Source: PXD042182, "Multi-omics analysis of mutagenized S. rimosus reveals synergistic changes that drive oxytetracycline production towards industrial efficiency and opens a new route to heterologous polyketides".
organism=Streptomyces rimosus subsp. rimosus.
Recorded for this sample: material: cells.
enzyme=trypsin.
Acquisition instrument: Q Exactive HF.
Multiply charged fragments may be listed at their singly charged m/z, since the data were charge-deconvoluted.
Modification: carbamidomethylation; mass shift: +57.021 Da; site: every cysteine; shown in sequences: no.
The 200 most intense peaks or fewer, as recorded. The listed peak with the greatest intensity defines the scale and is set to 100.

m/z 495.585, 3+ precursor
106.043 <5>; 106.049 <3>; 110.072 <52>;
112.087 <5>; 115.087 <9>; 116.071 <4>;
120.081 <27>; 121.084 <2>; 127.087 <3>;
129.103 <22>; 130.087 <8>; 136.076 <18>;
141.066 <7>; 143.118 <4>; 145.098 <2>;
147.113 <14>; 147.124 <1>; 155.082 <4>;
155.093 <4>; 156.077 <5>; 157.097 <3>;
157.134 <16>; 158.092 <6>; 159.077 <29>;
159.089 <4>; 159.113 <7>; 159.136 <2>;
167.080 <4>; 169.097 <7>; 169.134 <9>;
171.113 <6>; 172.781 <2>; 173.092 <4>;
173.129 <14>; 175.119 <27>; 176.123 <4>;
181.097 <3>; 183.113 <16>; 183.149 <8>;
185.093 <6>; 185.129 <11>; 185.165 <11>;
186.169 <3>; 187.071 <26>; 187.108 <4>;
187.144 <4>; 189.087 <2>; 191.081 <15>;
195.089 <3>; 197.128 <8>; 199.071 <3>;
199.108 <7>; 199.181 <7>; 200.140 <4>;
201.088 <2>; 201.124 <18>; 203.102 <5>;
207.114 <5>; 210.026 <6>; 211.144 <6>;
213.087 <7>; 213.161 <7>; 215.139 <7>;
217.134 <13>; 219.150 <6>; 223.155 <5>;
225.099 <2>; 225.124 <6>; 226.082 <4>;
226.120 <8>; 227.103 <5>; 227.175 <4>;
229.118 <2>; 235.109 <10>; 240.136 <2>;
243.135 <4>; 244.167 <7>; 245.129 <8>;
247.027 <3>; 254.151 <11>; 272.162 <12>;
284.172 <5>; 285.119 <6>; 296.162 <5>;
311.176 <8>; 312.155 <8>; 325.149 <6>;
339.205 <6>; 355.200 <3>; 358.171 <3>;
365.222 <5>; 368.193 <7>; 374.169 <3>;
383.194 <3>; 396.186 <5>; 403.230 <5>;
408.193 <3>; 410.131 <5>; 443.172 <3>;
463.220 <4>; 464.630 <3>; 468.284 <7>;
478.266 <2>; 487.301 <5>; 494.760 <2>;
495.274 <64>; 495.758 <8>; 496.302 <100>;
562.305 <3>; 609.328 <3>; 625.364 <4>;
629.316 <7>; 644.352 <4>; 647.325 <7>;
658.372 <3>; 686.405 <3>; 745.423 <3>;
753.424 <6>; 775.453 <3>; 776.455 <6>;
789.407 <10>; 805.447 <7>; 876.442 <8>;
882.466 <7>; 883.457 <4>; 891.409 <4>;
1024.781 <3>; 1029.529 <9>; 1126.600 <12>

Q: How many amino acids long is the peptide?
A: 14 residues long.

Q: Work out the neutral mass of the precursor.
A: From (m/z − 1.00728) × 3 we get 1483.733 Da.

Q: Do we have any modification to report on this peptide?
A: No, nothing to report.

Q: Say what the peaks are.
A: 110.072 Imm-H | 120.081 Imm-F | 121.084 Imm-F M+1 | 129.103 y1-H2O | 130.087 y1-NH3 | 147.113 y1 | 159.077 a2 | 187.071 b2 | 284.172 y2 | 374.169 int PFE | 625.364 y5 | 753.424 y7 | 882.466 y8 | 1029.529 y9 | 1126.600 y10

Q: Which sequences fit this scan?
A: DAATPFEGAVELHK
Assignment confidence: 0.99

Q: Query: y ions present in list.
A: y1, y2, y5, y7, y8, y9 and y10.

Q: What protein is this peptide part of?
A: Tripeptidyl aminopeptidase (tap5, A0ABY3ZC58), residues 475 to 488.

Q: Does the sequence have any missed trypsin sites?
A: No, none.

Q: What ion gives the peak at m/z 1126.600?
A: What appears at m/z 1126.600 is y10, namely the last 10 residues (PFEGAVELHK), charge 1+.